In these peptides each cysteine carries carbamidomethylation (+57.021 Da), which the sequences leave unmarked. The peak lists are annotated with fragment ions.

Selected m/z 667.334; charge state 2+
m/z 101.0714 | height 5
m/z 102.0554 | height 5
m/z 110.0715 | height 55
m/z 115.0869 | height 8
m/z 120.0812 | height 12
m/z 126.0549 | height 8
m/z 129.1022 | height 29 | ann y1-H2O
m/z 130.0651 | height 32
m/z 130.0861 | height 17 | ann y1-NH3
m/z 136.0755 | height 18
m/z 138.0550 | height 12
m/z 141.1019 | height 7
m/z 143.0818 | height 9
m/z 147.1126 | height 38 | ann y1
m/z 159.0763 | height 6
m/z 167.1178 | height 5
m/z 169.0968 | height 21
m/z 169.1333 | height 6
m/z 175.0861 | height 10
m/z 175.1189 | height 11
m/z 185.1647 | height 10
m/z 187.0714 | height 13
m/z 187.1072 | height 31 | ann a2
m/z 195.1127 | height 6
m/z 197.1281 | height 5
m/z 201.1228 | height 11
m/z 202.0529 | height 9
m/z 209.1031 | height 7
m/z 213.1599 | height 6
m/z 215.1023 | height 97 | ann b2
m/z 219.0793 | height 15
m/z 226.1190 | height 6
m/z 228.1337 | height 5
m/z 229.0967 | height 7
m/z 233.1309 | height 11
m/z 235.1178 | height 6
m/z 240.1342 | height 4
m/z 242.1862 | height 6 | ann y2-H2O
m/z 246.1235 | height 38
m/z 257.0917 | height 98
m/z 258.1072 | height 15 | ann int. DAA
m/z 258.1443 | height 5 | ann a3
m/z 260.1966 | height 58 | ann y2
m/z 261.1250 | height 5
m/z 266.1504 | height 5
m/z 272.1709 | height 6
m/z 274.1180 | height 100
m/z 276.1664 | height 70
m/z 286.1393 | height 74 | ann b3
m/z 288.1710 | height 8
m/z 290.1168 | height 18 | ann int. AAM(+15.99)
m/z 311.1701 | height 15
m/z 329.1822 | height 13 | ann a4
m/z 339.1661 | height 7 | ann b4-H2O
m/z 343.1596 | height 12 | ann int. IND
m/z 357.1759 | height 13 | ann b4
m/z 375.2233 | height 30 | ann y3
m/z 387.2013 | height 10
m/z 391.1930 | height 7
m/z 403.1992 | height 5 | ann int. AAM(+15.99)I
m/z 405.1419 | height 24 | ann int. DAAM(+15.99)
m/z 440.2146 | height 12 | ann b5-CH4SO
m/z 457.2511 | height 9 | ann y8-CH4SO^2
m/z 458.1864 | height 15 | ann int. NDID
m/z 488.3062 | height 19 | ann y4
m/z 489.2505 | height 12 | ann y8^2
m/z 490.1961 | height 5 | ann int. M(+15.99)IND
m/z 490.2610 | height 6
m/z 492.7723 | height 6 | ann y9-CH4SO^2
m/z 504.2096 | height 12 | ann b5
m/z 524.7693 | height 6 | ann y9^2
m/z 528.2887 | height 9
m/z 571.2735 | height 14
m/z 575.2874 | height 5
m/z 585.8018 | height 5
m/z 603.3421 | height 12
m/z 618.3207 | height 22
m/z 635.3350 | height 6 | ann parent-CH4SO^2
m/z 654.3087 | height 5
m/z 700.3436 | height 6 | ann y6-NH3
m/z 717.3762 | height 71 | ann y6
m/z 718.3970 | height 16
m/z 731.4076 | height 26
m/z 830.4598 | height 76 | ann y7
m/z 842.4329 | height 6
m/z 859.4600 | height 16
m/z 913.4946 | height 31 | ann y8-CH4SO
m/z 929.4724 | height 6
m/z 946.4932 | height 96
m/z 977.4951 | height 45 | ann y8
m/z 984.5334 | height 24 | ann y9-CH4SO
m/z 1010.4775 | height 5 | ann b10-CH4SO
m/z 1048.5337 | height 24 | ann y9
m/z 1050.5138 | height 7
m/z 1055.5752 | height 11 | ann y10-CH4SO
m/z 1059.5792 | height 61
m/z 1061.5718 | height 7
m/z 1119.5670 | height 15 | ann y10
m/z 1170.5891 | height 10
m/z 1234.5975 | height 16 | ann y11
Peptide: VDAAM(+15.99)INDIDLK
ID confidence: very high
PTMs: oxidation on M5 | Formula: C56H96N14O21S | Calculated monoisotopic mass: 1332.6595 Da | Intensity explained: 47% | Bond coverage: 10 of 11 | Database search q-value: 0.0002

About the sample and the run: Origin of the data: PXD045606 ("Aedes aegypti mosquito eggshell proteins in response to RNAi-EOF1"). The sample was taken from Aedes aegypti aegypti. The enzyme used for digestion was trypsin. The peptides were measured on Q Exactive Plus.